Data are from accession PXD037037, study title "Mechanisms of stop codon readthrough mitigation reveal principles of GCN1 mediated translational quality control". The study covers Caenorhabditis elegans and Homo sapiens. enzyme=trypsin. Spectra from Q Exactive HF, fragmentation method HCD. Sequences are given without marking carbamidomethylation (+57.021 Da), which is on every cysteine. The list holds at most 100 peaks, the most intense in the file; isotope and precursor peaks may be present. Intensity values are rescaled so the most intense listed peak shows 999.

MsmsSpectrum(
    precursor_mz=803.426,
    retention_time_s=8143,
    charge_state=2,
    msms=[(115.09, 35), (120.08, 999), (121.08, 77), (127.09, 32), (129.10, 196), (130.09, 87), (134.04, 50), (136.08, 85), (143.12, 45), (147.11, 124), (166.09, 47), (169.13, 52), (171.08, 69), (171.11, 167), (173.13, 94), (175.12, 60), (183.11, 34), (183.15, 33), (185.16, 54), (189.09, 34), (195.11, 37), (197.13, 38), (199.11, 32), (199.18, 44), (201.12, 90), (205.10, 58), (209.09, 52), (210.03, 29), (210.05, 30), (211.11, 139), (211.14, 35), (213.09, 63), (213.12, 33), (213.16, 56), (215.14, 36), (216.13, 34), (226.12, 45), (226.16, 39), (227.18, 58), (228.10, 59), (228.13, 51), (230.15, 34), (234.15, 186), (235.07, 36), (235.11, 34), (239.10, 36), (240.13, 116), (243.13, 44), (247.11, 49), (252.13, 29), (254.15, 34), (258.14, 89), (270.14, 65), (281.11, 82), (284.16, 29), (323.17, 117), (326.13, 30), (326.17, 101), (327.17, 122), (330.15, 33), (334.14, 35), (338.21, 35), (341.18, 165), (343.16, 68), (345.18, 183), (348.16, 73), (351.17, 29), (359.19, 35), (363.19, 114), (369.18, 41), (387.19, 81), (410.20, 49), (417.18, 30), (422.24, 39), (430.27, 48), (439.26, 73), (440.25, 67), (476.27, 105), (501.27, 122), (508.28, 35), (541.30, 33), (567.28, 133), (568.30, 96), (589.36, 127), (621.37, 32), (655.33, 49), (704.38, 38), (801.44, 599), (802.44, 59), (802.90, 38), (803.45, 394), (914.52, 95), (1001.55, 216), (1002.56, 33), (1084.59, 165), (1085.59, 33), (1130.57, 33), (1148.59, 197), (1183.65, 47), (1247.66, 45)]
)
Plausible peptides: {"LGSTVM(ox)SLPDLLESK": "99%"}
Modified residues: oxidation on M6
Molecular formula: C69H120N16O25S
Calculated monoisotopic mass: 1604.8331 Da
Share of listed intensity explained: 45%
Bonds covered: 13 of 14
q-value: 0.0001
Protein: Sec1 family domain-containing protein 1 (sly-1, Q20364)
Protein's organism: Caenorhabditis elegans
Observed mass: 1604.837 Da
Fragment matches: 129.10 y1-H2O | 130.09 y1-NH3 | 143.12 a2 | 147.11 y1 | 171.11 b2 | 216.13 y2-H2O | 230.15 a3 | 234.15 y2 | 240.13 b3-H2O | 258.14 b3 | 326.17 internal LPD | 330.15 internal TVM(ox)-H2O | 334.14 internal VM(ox)S | 341.18 b4-H2O | 345.18 y3-H2O | 348.16 internal TVM(ox) | 359.19 b4 | 363.19 y3 | 439.26 internal LPDL | 440.25 b5-H2O | 476.27 y4 | 541.30 b6-CH4SO | 568.30 internal PDLLE | 589.36 y5 | 704.38 y6 | 801.44 y7 | 802.44 y7 13C | 914.52 y8 | 1001.55 y9 | 1002.56 y9 13C | 1084.59 y10-CH4SO | 1085.59 y10-CH4SO 13C | 1130.57 b11 | 1148.59 y10 | 1247.66 y11